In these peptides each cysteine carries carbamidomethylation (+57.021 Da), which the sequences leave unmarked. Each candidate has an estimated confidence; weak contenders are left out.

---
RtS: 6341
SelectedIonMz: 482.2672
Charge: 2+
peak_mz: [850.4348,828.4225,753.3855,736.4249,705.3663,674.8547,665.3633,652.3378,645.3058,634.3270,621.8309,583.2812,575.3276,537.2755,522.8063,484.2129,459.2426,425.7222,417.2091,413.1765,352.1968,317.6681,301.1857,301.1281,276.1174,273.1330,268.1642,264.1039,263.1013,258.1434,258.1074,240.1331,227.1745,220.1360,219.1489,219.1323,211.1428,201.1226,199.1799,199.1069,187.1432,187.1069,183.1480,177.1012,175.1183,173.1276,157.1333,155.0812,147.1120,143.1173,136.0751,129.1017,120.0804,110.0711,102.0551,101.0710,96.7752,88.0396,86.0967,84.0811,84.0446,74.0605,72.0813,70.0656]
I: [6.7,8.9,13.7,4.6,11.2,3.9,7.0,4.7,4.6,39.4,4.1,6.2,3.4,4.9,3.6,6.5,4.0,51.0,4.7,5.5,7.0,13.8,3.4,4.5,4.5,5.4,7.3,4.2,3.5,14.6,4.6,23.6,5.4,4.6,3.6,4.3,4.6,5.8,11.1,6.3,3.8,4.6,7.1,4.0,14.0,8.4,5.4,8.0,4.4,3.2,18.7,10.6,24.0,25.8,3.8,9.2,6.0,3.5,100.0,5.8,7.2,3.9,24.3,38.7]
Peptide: LPGLVAHQE - very high, 99%
Modifications: none; Calculated monoisotopic mass: 962.5185 Da; Intensity explained: 50%; Backbone bonds with an ion: 7 of 8; Order not shown by the fragments: Q8-E9
What each peak is: 70.0656 Imm-P | 72.0813 Imm-V | 84.0446 Imm-E-H2O | 86.0967 Imm-L/I | 101.0710 Imm-Q | 102.0551 Imm-E | 110.0711 Imm-H | 155.0812 int(PG) | 183.1480 a2 | 211.1428 b2 | 258.1074 y2-H2O | 268.1642 b3 | 276.1174 y2 | 413.1765 y3 | 417.2091 y8-NH3++ | 425.7222 y8++ | 484.2129 y4 | 575.3276 int(PGLVAH) | 583.2812 y5 | 753.3855 y7 | 850.4348 y8

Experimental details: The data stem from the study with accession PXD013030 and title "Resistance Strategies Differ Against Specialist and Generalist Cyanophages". The sample: organism: Synechococcus; treatment: cyanophage infection. Digestion enzyme: trypsin. Spectra were acquired by HCD fragmentation; the instrument was Q Exactive.